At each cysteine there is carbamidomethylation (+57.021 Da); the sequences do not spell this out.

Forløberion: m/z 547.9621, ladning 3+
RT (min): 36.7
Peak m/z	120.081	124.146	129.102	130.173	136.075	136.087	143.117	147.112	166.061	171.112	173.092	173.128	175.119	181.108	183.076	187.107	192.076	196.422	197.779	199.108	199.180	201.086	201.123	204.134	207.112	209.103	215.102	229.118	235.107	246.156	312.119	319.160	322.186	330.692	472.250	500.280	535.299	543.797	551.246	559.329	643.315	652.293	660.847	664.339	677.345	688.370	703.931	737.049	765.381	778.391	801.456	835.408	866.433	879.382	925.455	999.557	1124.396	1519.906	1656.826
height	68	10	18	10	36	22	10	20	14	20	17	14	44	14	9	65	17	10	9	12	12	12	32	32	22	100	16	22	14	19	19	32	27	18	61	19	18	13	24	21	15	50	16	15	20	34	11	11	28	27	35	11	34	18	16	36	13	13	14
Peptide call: AHISFSPTLEQQRK
Assignment confidence: 0.99
Mods: none
Monoisotopic mass: 1640.8635 Da
Backbone bonds with an ion: 8 of 13
Source protein: Inter-alpha-trypsin inhibitor heavy chain H3 (ITIH3, A0A671VBP1)
Protein positions: 247-260
Precursor neutral mass: 1640.864 Da
Peak identities: y1 (147.112) | y4 (559.329) | y5 (688.370) | y6 (801.456) | y8 (999.557) | y8++ (500.280) | y9++ (543.797) | y11++ (660.847) | b2 (209.103) | b3 (322.186) | b6 (643.315) | y1-H2O (129.102) | a2 (181.108) | immonium F (120.081)

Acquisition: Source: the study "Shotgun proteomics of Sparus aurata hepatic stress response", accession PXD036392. Sample from Sparus aurata. The sample: material: liver; trial: overcrowding; time: 54 days. Proteins were cut into peptides with trypsin. MS instrument: Q Exactive.